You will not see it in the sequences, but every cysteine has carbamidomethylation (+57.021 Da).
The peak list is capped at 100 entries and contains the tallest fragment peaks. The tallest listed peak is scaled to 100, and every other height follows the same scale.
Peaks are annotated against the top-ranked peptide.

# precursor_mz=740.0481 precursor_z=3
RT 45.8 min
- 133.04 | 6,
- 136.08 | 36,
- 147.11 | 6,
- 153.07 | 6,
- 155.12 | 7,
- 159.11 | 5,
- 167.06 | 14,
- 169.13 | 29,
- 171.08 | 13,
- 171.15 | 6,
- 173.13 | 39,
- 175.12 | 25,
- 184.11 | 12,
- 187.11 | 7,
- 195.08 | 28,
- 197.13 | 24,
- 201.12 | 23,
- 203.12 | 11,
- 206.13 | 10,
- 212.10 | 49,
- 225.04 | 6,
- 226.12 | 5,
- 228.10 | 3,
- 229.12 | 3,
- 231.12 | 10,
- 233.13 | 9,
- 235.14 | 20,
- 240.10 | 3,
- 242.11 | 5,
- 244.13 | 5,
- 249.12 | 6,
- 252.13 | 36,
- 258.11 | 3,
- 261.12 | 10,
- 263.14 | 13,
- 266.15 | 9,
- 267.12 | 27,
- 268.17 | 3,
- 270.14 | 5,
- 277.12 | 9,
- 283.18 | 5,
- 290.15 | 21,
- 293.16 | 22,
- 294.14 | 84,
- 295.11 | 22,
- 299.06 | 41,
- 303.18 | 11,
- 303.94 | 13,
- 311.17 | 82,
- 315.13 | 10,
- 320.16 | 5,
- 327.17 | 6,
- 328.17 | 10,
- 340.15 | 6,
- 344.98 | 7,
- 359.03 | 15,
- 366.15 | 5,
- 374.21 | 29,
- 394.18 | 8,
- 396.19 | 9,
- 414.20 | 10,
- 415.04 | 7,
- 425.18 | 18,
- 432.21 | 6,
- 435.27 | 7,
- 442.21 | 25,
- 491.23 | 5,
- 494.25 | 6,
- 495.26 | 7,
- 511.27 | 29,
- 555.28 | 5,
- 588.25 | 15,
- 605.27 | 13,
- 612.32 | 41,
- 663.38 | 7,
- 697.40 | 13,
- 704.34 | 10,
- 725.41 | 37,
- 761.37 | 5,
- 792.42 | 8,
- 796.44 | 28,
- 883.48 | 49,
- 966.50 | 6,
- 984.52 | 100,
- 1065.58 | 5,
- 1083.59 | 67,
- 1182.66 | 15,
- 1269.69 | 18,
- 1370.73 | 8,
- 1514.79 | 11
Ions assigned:
m/z 175.12: y1
m/z 303.18: y2
m/z 374.21: y3
m/z 511.27: y4
m/z 612.32: y5
m/z 725.41: y6
m/z 796.44: y7
m/z 883.48: y8
m/z 984.52: y9
m/z 1083.59: y10
m/z 1182.66: y11
m/z 1269.69: y12
m/z 1370.73: y13
m/z 1514.79: y15
m/z 212.10: b2
m/z 311.17: b3
m/z 442.21: b4
m/z 605.27: b5
m/z 704.34: b6
m/z 761.37: b7
m/z 494.25: y4-NH3
m/z 966.50: y9-H2O
m/z 1065.58: y10-H2O
m/z 195.08: b2-NH3
m/z 293.16: b3-H2O
m/z 294.14: b3-NH3
m/z 425.18: b4-NH3
m/z 588.25: b5-NH3
m/z 184.11: a2
m/z 283.18: a3
m/z 159.11: SV-CO internal
m/z 169.13: PV-CO internal
m/z 173.13: VT-CO internal
m/z 187.11: SV internal
m/z 197.13: PV internal
m/z 201.12: VT internal
m/z 203.12: VM-CO internal
m/z 226.12: VGS-H2O internal
m/z 231.12: VM internal
m/z 235.14: YV-CO internal
m/z 244.13: VGS internal
m/z 263.14: YV internal
m/z 267.12: MY-CO internal
m/z 295.11: MY internal
m/z 320.16: YVG internal
m/z 328.17: PVM internal
m/z 394.18: VMY internal
m/z 491.23: PVMY internal
m/z 136.08: imm(Y)
Putative peptide: NPVMYVGSTSVVTSALTHAQR
Certainty: firm
Modifications: none | Formula: C95H156N28O31S | Calculated monoisotopic mass: 2217.1212 Da | Precursor mass error: +0.6 ppm | Bonds covered: 19 of 20 | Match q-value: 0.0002 | Source protein: Complement C1s subcomponent (C1S, A0A9L0SXE9) | Residues: 503-523 | Taxon: Equus caballus

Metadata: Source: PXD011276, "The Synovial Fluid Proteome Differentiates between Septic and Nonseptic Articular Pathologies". Species of origin: Equus caballus. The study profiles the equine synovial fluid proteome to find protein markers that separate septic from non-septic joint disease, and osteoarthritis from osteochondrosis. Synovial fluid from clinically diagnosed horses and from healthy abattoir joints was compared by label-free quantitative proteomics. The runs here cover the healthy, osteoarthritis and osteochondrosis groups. Sample conditions: material: synovial fluid; health: osteochondrosis; extract: ProteoMiner low-abundance protein enrichment, on-bead tryptic digest. Proteins were subjected to digestion with trypsin. Spectrometer: Q Exactive.